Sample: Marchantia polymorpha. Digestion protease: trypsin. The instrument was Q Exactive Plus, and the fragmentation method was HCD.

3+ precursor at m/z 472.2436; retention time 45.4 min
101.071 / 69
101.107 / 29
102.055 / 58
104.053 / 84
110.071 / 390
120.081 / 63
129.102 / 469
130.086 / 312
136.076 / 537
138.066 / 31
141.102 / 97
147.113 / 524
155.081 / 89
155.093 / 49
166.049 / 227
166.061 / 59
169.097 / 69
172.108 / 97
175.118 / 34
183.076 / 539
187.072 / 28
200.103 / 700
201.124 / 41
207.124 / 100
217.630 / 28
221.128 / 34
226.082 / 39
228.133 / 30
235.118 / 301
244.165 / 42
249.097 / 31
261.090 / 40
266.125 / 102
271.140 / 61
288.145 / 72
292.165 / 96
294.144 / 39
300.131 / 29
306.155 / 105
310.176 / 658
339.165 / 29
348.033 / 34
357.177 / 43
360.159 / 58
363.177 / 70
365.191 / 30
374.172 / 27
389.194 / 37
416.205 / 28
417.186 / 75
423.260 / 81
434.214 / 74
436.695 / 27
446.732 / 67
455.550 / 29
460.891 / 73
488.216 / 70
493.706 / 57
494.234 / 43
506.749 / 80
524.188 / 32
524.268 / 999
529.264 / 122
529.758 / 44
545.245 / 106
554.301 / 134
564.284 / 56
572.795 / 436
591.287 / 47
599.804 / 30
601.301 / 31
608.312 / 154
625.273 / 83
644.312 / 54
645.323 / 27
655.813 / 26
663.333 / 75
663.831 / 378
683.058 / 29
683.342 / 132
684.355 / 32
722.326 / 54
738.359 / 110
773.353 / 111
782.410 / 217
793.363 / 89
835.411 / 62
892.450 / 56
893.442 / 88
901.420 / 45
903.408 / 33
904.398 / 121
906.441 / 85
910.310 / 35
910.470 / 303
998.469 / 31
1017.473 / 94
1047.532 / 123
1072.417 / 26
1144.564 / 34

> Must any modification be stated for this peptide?
No modifications to list.

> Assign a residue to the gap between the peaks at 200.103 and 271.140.
The two peaks differ by 71.037; this matches alanine (A), residue mass 71.037.

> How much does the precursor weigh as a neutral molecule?
Using (m/z − 1.00728) × 3, the mass is 1413.709 Da.

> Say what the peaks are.
y8^2+ = 524.268, b2 = 200.103, y2 = 310.176, b2-17 = 183.076, Imm-Y = 136.076, y1 = 147.113, y1-18 = 129.102, y9^2+ = 572.795, Imm-H = 110.071, y11-17^2+ = 663.831, y1-17 = 130.086, y7 = 910.470, internal PH = 235.118, y6 = 782.410, y10^2+ = 608.312, y4 = 554.301, y5 = 683.342, y8 = 1047.532, internal APH = 306.155, internal HQ = 266.125, internal PH-28 = 207.124, internal AP-28 = 141.102, a2 = 172.108, y2-18 = 292.165, y7-17 = 893.442, Imm-M = 104.053, y3 = 423.260, y11-18^2+ = 663.333, internal QAPH = 434.214, internal QVEM = 488.216, internal PHQ = 363.177, Imm-Q = 101.071, internal AP = 169.097, y7-18^2+ = 446.732, b3 = 271.140, Imm-E = 102.055, internal VEM = 360.159, y9-17^2+ = 564.284, internal PHQVEM = 722.326, internal PHQVE = 591.287, internal HQVE = 494.234, internal QVE = 357.177, internal EM = 261.090, internal HQV = 365.191, internal QV = 228.133, y10-17^2+ = 599.804, internal QVE-18 = 339.165, Imm-K = 101.107, internal EMI = 374.172

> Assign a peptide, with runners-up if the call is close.
AQAPHQVEMIYK
Conf.: near certain

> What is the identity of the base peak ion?
m/z 524.268: y8^2+, the last 8 residues (HQVEMIYK), charge 2+.

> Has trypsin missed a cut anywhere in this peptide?
The peptide contains none.

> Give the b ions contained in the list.
b2 and b3.

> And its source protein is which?
Glucose-6-phosphate isomerase (Mp_7g05790, A0AAF6BWJ8), residues 593 to 604; number of other genes with the same peptide: 1.